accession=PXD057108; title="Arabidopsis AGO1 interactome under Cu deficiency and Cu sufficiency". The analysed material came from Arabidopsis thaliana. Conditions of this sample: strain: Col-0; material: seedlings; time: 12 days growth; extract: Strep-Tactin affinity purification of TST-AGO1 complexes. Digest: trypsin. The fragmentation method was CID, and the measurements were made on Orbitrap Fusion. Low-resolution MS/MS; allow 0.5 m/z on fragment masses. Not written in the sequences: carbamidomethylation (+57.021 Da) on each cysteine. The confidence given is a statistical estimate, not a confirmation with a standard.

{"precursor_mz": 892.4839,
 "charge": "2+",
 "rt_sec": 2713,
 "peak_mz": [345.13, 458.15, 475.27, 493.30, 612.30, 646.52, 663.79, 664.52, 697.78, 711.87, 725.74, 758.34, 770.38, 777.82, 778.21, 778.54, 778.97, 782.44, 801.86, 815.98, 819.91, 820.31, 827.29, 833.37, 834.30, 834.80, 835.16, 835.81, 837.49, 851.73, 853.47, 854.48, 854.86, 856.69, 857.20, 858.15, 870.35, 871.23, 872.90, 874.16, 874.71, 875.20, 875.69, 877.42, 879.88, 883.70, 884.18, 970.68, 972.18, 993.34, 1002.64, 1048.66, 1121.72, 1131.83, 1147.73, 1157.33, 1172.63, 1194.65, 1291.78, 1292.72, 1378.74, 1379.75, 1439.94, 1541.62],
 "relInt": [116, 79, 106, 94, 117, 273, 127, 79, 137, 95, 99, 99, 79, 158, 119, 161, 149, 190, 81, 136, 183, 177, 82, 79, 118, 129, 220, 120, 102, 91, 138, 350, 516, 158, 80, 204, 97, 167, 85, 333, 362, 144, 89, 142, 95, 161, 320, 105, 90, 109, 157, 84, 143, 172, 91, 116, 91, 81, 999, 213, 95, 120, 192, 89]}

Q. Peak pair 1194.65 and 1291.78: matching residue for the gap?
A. A difference of 97.13 is observed; it matches proline (P), residue mass 97.05.

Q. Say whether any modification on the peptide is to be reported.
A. No.

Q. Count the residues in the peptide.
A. Number of residues: 17.

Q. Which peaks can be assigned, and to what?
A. 345.13 -> y3 | 458.15 -> y4 | 475.27 -> b4-H2O | 493.30 -> b4 | 612.30 -> y6 | 646.52 -> y13++ | 782.44 -> y8 | 883.70 -> p-H2O++ | 1002.64 -> b9 | 1172.63 -> b11 | 1194.65 -> y12 | 1291.78 -> y13 | 1292.72 -> y13 M+1 | 1378.74 -> y14 | 1439.94 -> b14

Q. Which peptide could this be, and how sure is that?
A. KNYSPPSIDAVGPIPTK - 99%

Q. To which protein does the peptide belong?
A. Regulator of Vps4 activity in the MVB pathway protein (ISTL1, F4HUX0), residues 354 to 370; the same sequence is also encoded elsewhere (other genes: 2).

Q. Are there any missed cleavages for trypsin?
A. 1; cleavage was missed after K1.